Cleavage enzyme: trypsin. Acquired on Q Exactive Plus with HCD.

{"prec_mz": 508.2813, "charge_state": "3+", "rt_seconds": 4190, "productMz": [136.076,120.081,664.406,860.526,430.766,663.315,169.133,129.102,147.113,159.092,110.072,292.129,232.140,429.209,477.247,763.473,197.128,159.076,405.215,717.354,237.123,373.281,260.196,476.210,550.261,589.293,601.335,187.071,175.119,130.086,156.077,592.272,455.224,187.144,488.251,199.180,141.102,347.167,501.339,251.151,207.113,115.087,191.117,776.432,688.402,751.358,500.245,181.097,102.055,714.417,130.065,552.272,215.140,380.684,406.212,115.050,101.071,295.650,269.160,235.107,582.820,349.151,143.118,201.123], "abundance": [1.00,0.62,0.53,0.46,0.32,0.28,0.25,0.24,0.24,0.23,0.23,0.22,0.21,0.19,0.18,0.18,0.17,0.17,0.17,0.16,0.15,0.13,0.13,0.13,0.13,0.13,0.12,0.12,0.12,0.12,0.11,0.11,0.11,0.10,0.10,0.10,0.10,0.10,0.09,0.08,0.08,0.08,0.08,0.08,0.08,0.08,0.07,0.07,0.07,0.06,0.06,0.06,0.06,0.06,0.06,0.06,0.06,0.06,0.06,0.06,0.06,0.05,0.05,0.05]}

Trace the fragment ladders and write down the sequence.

A neutral mass of 1521.822 Da follows from the precursor at m/z 508.2813 with charge 3+.

Series: y; read from: C-terminus; start: water plus a proton (19.018):
y1 147.113: +128.095 = K
y2 260.196: +113.083 = L/I
y3 373.281: +113.085 = L/I
y4 501.339: +128.058 = Q
y5 664.406: +163.067 = Y
y6 763.473: +99.067 = V
y7 860.526: +97.053 = P
Last y ion to whole peptide (MH+): 662.30 = an unread stretch

b series, N-terminal end first, starting from the mass of a proton (1.007):
b(n) 187.071: +186.064 = perhaps W, or A + D, or E + G (order unknown)
b(n) 429.209: +242.138 = perhaps E + L/I, or K + N (order unknown)
b(n) 592.272: +163.063 = Y
b(n) 663.315: +71.043 = A

So far the sequence reads [gap 186.064][gap 242.138]YAPVYQLLK, with masses in place of the unread parts. Mass does not tell L from I, so L stands for either.

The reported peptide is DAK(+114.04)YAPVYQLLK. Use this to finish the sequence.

DA accounts for the 186.064 gap (calc. 186.064).
K(+114.04) accounts for the 242.138 gap (calc. 242.138).
The whole peptide comes to 1521.819 Da, against 1521.822 measured.

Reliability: near certain
Peaks accounted for:
m/z 136.076: Imm-Y
m/z 664.406: y5
m/z 860.526: y7
m/z 430.766: y7(2+)
m/z 663.315: b5
m/z 169.133: int(PV-CO)
m/z 129.102: y1-H2O
m/z 147.113: y1
m/z 292.129: int(YQ)
m/z 429.209: b3
m/z 477.247: int(AK(+114.04)Y)
m/z 763.473: y6
m/z 197.128: int(PV)
m/z 159.076: a2
m/z 405.215: int(YQL)
m/z 373.281: y3
m/z 260.196: y2
m/z 601.335: int(PVYQL)
m/z 187.071: b2
m/z 130.086: y1-NH3
m/z 592.272: b4
m/z 187.144: y3(2+)
m/z 488.251: int(PVYQ)
m/z 501.339: y4
m/z 207.113: int(YA-CO)
m/z 714.417: int(PVYQLL)
m/z 380.684: b6(2+)
m/z 101.071: Imm-Q
m/z 235.107: int(YA)